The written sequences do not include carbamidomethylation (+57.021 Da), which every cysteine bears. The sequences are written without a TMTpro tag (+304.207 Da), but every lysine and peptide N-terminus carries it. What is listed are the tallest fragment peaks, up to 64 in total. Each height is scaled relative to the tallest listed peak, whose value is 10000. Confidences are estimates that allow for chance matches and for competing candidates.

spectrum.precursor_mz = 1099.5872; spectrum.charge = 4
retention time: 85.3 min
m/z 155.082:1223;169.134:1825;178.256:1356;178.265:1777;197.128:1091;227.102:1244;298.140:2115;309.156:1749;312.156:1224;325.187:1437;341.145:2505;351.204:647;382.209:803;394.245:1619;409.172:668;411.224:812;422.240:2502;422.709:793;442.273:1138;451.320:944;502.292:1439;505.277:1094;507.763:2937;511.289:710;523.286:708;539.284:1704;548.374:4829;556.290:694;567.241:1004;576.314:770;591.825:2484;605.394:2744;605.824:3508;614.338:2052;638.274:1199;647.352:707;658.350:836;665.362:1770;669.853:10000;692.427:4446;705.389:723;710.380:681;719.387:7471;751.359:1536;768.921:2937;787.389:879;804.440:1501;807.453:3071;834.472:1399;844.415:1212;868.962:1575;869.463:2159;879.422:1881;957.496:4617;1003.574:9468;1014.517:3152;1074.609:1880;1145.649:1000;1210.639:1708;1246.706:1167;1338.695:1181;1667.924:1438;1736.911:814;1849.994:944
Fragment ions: {"y1": 451.320, "y2": 548.374, "y3": 605.394, "y4": 692.427, "y5": 807.453, "y7": 1003.574, "y7++": 502.292, "y8": 1074.609, "y9": 1145.649, "y10": 1246.706, "y15": 1667.924, "y15++": 834.472, "b1": 442.273, "b3": 658.350, "b4": 787.389, "b5": 844.415, "b5++": 422.709, "b6": 957.496, "b7": 1014.517, "b7++": 507.763, "b8++": 556.290, "b9": 1210.639, "b9++": 605.824, "b10": 1338.695, "b10++": 669.853, "b11++": 719.387, "b12++": 768.921, "b13++": 804.440, "b14": 1736.911, "b14++": 868.962, "b15": 1849.994, "b2-H2O": 511.289, "b11-H2O++": 710.380, "internal GP": 155.082, "internal PV-CO": 169.134, "internal PV": 197.128, "internal PE": 227.102, "internal PEA": 298.140, "internal PGPG": 309.156, "internal PVD": 312.156, "internal PVQ": 325.187, "internal PDQ": 341.145, "internal GPVQ": 382.209, "internal AEIP": 411.224, "internal PGPGI": 422.240, "internal PGPGIT": 523.286, "internal PEALQ": 539.284, "internal PDQPE": 567.241, "internal PDQPEA": 638.274, "b14++ M+1": 869.463}
Match: HSEEGLGPVQVVAEIPDQPEALQPGPGITAAPVDSGPK
Confidence: 0.99
PTMs: only the fixed ones
Theoretical neutral mass: 4394.3255 Da
Explained intensity: 85%
Protein: Proline-rich transmembrane protein 2 (Prrt2, E9PUL5)
Protein positions: 27-64
Protein's organism: Mus musculus
Observed mass: 4394.320 Da
Order taken from the database: S2-E3, P16-Q23, P24-I28, P32-V33

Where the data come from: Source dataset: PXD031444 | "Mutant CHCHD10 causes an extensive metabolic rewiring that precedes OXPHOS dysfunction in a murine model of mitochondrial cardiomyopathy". The sample was prepared from Mus musculus. Sample details: material: heart. The proteins had been digested by trypsin. The fragmentation method was HCD, and the measurements were made on Orbitrap Fusion Lumos.